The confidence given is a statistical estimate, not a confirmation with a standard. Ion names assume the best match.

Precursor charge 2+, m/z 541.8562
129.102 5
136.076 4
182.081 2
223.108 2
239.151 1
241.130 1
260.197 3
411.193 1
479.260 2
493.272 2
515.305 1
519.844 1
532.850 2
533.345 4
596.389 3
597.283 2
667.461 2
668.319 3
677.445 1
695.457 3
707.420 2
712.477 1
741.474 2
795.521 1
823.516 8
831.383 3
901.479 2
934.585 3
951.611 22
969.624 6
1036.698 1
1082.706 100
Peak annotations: 260.197 [y2 +KL] | 712.477 [y6] | 596.389 [b5] | 695.457 [b6 +V] | 823.516 [b7 +Q] | 951.611 [b8 +K] | 241.130 [b2-NH3] | 677.445 [b6-H2O] | 934.585 [b8-NH3] | 667.461 [a6] | 795.521 [a7] | 532.850 [prec-H2O++] | 533.345 [prec-NH3++] | 1082.706 [prec]
Candidate sequences:
#1 TRIPKVQKL - confident, 99%
Modified residues: none
Molecular formula: C49H91N15O12
Calculated monoisotopic mass: 1081.6972 Da
Precursor error: +0.6 ppm
Share of listed intensity explained: 79%
Backbone bonds with an ion: 5 of 8
Neutral mass: 1081.698 Da

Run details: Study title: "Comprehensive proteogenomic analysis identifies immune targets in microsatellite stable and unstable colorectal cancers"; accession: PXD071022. This sample is of Homo sapiens origin. The sample: material: primary tumor tissue (colon); clinical group: colorectal adenocarcinoma; extract: HLA class I peptides (W6/32 immunoprecipitation). Enzyme: none (no digestion step). The instrument in this experiment was Orbitrap Ascend.